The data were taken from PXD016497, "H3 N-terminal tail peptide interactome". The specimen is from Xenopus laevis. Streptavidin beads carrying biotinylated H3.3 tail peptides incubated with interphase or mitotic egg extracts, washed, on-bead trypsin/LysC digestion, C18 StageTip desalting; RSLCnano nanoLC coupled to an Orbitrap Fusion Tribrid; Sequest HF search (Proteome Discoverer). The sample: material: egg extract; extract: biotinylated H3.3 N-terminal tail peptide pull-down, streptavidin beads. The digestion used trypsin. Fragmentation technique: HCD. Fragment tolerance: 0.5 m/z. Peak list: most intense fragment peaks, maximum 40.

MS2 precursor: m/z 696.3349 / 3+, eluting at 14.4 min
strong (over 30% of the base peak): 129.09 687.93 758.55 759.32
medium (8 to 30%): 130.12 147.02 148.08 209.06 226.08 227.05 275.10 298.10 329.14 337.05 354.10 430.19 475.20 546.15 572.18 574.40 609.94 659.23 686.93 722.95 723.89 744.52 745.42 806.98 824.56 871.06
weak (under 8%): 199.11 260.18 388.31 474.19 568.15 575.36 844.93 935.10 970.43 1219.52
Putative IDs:
1. KGEDHGRQPAAAPEAPQQAE (confidence 90%)
Molecular formula: C86H135N29O32
Monoisotopic mass: 2085.9828 Da
Precursor mass error: +0.0 ppm
Matched intensity: 40%
Cleavages seen: 9 of 19
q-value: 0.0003
Precursor neutral mass: 2085.983 Da
Ions assigned: 298.10 [b3-NH3], 329.14 [y3-H2O], 430.19 [b4], 475.20 [y4], 572.18 [y5], 574.40 [b11++], 609.94 [b12++], 722.95 [b14++], 758.55 [b15++], 806.98 [b16++], 871.06 [b17++], 935.10 [b18++], 970.43 [b19++]